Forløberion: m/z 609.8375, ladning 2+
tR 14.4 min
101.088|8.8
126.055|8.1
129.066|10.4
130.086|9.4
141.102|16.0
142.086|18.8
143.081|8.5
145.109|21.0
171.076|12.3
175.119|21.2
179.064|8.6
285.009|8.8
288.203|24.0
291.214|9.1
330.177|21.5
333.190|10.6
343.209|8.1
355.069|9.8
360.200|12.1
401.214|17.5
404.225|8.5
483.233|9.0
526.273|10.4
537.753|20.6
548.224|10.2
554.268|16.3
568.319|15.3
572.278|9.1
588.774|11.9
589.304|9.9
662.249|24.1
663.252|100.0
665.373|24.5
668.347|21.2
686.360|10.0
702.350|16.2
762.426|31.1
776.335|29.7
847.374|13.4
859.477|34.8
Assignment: [+144.1021]-SQPPPPQPAR, 99%
Modifications: an iTRAQ 4-plex tag on the N-terminus | Calculated monoisotopic mass: 1217.6639 Da | Mass error: -2.8 ppm | Matched intensity: 26% | Backbone bonds with an ion: 6 of 9 | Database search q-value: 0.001 | Protein: Collagen alpha-3(VI) chain (COL6A3, P12111) | Protein positions: 3079-3088 | Species: Homo sapiens
Peak identities: 859.477 y8; 762.426 y7; 665.373 y6; 175.119 y1; 145.109 cleaved tag; 568.319 y5; 360.200 b2; 333.190 y6²⁺; 343.209 y3

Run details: The sample is from Homo sapiens. Conditions of this sample: material: brain vessel tissue; groups in itraq mix: control and three intracranial aneurysm subgroups (pooled). Protein cleavage by trypsin. Spectra were recorded on LTQ Orbitrap using HCD fragmentation.